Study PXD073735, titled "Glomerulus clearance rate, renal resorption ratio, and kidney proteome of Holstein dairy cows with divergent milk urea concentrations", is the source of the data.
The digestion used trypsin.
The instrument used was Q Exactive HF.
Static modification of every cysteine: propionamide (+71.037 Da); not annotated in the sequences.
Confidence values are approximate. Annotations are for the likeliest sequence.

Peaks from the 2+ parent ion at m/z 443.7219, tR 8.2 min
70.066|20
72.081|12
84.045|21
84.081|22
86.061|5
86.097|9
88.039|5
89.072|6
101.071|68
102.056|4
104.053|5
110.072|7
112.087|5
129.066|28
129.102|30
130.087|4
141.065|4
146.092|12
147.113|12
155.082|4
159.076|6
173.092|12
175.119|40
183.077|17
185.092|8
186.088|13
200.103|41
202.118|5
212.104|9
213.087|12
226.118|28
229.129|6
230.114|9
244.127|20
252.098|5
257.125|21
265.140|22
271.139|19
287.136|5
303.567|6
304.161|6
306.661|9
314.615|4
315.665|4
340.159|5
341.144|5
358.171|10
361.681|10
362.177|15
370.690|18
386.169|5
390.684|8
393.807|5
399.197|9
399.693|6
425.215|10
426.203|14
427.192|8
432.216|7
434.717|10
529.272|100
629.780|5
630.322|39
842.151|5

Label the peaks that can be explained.
ion	m/z
y1 +R	175.119
y2 +E	304.161
y3 +Q	432.216
y4 +P	529.272
y4^2+	265.140
y5 +T	630.322
y5^2+	315.665
b2 +AG	129.066
b3 +Q	257.125
b4 +T	358.171
y2-17	287.136
y5-18^2+	306.661
y6-18^2+	370.690
y7-18^2+	399.197
y7-17^2+	399.693
b4-18	340.159
b4-17	341.144
a2	101.071
a3	229.129
prec-18^2+	434.717
int. GQ	186.088
int. QT-28	202.118
int. QT-18	212.104
int. PQ	226.118
int. QT	230.114
P immonium	70.066
E-18 immonium	84.045
E immonium	102.056
R-17 immonium	112.087

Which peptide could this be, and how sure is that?
AGQTPQER (prob. 0.99)

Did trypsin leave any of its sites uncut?
None.

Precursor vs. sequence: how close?
The error is -1.3 ppm, given a calculated m/z of 443.7225.